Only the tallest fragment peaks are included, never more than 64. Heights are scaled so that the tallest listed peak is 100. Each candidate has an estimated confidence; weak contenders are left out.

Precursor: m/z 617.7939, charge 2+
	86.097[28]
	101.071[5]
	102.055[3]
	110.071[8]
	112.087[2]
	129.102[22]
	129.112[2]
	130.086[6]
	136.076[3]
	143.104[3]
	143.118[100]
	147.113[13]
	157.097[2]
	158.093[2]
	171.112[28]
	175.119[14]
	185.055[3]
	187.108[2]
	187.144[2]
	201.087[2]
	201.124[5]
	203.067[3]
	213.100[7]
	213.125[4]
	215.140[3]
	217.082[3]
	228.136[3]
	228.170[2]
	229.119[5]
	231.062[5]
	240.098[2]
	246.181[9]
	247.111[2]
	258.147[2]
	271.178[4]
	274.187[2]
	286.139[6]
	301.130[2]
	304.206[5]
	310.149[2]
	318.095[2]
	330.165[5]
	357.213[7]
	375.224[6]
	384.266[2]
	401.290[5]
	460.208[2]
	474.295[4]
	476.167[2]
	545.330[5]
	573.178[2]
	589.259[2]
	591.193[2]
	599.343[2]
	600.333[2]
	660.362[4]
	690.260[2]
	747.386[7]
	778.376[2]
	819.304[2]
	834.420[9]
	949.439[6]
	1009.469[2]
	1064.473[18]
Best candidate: GIDDSSDAVEVK
Confidence: 99%
Formula: C50H83N13O23
Calculated monoisotopic mass: 1233.5725 Da
Precursor mass error: +0.6 ppm
Matched intensity: 73%
Bond coverage: 10 of 11
Measured neutral mass: 1233.573 Da
Specificity: one end was not made by the enzyme
Order not fixed by the main ion series: G1-I2
Explained peaks: 143.118 -> a2, 86.097 -> imm(L/I), 171.112 -> b2, 129.102 -> y1-H2O, 1064.473 -> y10, 147.113 -> y1, 834.420 -> y8, 246.181 -> y2, 747.386 -> y7, 357.213 -> y3-H2O, 130.086 -> y1-NH3, 286.139 -> b3, 375.224 -> y3, 949.439 -> y9, 545.330 -> y5, 231.062 -> internal DD, 201.124 -> internal ID-CO, 229.119 -> internal ID, 660.362 -> y6, 474.295 -> y4, 203.067 -> internal DS, 185.055 -> internal DS-H2O, 102.055 -> imm(E), 318.095 -> internal DDS, 228.170 -> y2-H2O, 690.260 -> b7, 258.147 -> a3

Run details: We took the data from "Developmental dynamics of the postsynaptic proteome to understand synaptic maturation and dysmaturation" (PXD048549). The study's record names Callithrix jacchus and Mus musculus. Experimental condition: health: normal; time: adult; extract: postsynaptic density fraction. Protease for the digest: trypsin. For these measurements the instrument was Q Exactive HF-X and fragmentation was done by HCD.